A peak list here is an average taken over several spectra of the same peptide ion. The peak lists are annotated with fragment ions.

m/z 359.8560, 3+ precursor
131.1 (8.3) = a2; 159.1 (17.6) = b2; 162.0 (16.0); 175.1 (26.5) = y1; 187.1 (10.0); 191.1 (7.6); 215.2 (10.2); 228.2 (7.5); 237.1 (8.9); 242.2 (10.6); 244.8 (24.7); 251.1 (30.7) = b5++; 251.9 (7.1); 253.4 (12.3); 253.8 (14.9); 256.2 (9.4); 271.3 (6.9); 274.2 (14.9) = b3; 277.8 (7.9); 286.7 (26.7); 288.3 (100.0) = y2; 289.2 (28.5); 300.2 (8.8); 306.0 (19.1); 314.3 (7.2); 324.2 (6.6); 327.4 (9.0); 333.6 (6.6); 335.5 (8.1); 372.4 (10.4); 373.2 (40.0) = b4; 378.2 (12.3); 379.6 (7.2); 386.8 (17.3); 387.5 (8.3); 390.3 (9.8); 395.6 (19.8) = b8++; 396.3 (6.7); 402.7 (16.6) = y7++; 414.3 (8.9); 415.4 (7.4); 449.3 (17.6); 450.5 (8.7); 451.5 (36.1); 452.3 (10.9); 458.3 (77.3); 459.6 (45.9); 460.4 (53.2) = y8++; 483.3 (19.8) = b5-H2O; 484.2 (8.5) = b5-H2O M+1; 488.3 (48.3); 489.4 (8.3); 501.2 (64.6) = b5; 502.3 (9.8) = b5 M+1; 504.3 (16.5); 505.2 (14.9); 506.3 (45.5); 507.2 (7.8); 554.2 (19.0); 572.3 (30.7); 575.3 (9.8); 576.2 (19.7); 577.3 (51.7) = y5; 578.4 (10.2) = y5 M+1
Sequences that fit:
1) ASDVKDSSLR, 0.98
PTMs: none
Molecular formula: C43H76N14O18
From protein: DNA-directed RNA polymerase subunit beta (rpoB, P0A8V2)
Residues: 910-919
Organism: Escherichia coli

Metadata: The specimen is from Escherichia coli. The fragmentation method was CID. Low-resolution MS/MS; allow 0.5 m/z on fragment masses.